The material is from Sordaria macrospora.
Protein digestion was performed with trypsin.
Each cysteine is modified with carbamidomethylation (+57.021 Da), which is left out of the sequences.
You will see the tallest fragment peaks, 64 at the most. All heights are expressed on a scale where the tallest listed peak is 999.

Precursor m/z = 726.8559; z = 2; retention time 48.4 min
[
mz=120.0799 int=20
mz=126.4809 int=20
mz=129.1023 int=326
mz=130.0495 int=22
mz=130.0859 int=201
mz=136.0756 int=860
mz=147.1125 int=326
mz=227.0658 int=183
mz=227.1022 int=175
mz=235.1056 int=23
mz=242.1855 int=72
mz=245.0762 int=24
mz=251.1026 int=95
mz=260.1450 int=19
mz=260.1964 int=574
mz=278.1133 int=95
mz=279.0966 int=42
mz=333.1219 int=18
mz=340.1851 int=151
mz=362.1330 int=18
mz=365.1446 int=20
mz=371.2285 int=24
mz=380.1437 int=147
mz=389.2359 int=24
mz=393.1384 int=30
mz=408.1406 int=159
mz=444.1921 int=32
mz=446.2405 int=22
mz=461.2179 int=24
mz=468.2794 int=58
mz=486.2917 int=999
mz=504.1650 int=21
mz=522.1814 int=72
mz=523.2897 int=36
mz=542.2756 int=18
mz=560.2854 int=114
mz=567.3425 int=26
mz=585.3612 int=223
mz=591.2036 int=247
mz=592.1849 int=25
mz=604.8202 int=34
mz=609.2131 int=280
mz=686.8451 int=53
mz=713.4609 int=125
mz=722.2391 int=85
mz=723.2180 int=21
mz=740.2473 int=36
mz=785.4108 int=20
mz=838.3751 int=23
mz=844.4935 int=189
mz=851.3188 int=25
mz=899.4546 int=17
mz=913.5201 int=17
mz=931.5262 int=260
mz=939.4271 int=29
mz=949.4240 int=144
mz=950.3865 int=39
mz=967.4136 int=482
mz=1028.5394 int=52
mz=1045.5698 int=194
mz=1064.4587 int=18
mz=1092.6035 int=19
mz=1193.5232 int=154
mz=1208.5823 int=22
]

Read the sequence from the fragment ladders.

The precursor has m/z 726.8559 and charge 2+, which gives a neutral mass of 1451.697 Da.

y series, read from the C-terminus, beginning at water plus a proton (19.018):
y1 147.1125: +128.0947 = K
y2 260.1964: +113.0839 = L/I
y3 389.2359: +129.0395 = E
y4 486.2917: +97.0558 = P
y5 585.3612: +99.0695 = V
y6 713.4609: +128.0997 = K
y7 844.4935: +131.0326 = M
y8 931.5262: +87.0327 = S
y9 1045.5698: +114.0436 = N
Step from the final y ion to the whole peptide (MH+): 407.13 = a gap (residues unknown)

Beginning at a proton (1.007), read the b ions from the N-terminus:
b1 130.0495: +129.0422 = a gap consistent with E
b2 245.0762: +115.0267 = D
b3 408.1406: +163.0644 = Y
b4 522.1814: +114.0408 = N
b5 609.2131: +87.0317 = S
b6 740.2473: +131.0342 = M
b8 967.4136: +227.1663 = a gap (could be K + V, in either order)

Sequence with mass gaps: <129.0422>DYNSMKVPELK. L = Leu or Ile.

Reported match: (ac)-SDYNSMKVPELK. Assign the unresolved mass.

The gap of 129.0422 is (ac)-S, calculated 129.043.
Total: 1451.697 Da calculated, 1451.697 Da from the precursor.

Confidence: almost certain
Peak labels: 147.1125 y1+, 260.1964 y2+, 389.2359 y3+, 486.2917 y4+, 585.3612 y5+, 713.4609 y6+, 844.4935 y7+, 931.5262 y8+, 1045.5698 y9+, 523.2897 y9++, 604.8202 y10++, 130.0495 b1+, 245.0762 b2+, 408.1406 b3+, 522.1814 b4+, 609.2131 b5+, 740.2473 b6+, 967.4136 b8+, 129.1023 y1-H2O+, 130.0859 y1-NH3+, 242.1855 y2-H2O+, 371.2285 y3-H2O+, 468.2794 y4-H2O+, 913.5201 y8-H2O+, 1028.5394 y9-NH3+, 227.0658 b2-H2O+, 591.2036 b5-H2O+, 592.1849 b5-NH3+, 722.2391 b6-H2O+, 851.3188 b7-NH3+, 950.3865 b8-NH3+, 380.1437 a3+, 939.4271 a8+, 227.1022 int. PE, 251.1026 int. DY-CO, 278.1133 int. YN, 279.0966 int. DY, 333.1219 int. NSM, 340.1851 int. PEL, 365.1446 int. YNS, 393.1384 int. DYN, 446.2405 int. SMKV, 461.2179 int. NSMK, 136.0756 Imm-Y